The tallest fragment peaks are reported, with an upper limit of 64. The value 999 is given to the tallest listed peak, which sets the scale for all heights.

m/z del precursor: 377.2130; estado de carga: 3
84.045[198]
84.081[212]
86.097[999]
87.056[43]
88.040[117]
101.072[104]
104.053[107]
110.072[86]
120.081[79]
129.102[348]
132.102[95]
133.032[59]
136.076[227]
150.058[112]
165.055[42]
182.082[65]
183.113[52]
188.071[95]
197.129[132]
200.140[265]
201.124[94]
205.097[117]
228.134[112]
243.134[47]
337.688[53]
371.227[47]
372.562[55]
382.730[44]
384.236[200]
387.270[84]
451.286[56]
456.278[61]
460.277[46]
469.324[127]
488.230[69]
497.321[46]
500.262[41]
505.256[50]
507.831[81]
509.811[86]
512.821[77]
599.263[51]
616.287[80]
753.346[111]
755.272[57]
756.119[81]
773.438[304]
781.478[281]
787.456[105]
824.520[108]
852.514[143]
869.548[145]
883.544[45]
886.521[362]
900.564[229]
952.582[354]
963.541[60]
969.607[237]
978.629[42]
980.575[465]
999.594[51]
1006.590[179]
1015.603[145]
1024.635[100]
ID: LRNLQRAQM (confident)
PTMs: none | Calculated mass: 1128.6186 Da | Explained intensity: 41% | Source protein: Transcription factor HES-1 (HES1, Q14469) | Protein's organism: Homo sapiens | Order not shown by the fragments: L1-N3
Fragment assignments:
150.058 → y1
505.256 → y4
384.236 → b3
497.321 → b4
781.478 → b6
852.514 → b7
980.575 → b8
488.230 → y4-NH3
616.287 → y5-NH3
500.262 → y8-NH3^2
382.730 → b6-NH3^2
963.541 → b8-NH3
469.324 → a4
824.520 → a7
952.582 → a8
84.045 → imm. Q-NH3
86.097 → imm. L/I
87.056 → imm. N
101.072 → imm. Q
104.053 → imm. M

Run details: Derived from Homo sapiens. No protease was added before measurement. MS/MS acquired on orbitrap.